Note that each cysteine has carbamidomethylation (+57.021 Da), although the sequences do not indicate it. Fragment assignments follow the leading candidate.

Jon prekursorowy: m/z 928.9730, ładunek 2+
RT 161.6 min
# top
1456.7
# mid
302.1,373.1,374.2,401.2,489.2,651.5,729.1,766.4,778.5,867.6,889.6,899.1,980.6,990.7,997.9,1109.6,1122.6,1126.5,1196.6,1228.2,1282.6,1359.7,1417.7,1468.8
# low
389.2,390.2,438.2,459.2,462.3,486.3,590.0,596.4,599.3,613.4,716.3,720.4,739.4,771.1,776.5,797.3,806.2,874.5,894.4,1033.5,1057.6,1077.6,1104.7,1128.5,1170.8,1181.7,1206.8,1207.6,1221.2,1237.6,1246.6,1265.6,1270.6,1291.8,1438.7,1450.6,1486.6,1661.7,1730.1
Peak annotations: 302.1 -> b3 | 373.1 -> a4 | 389.2 -> y3 | 401.2 -> b4 | 651.5 -> y5 | 729.1 -> y12^2 | 766.4 -> y6 | 778.5 -> y13^2 | 867.6 -> y7 | 980.6 -> y8 | 1109.6 -> y9 | 1196.6 -> y10 | 1359.7 -> y11 | 1438.7 -> y12-H2O | 1450.6 -> b13-H2O | 1456.7 -> y12 | 1468.8 -> b13
Best hit: SVDVPYSELTDYVITR (near certain)
Formula: C83H129N19O29
Theoretical neutral mass: 1855.9204 Da
Precursor error: +6.0 ppm
Cleavages seen: 10 of 15
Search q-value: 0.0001
Species: Leishmania donovani
Observed mass: 1855.931 Da

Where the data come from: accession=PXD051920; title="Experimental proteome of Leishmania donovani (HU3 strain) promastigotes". Sample species: Leishmania donovani. Recorded for this sample: strain: HU3; material: promastigote cells; time: mid-logarithmic growth phase; medium: RPMI with 10% fetal bovine serum and hemin. Digestion of the proteins employed trypsin. Acquired on LTQ Orbitrap Velos. Fragments were measured at unit resolution, so match them within 0.5 m/z.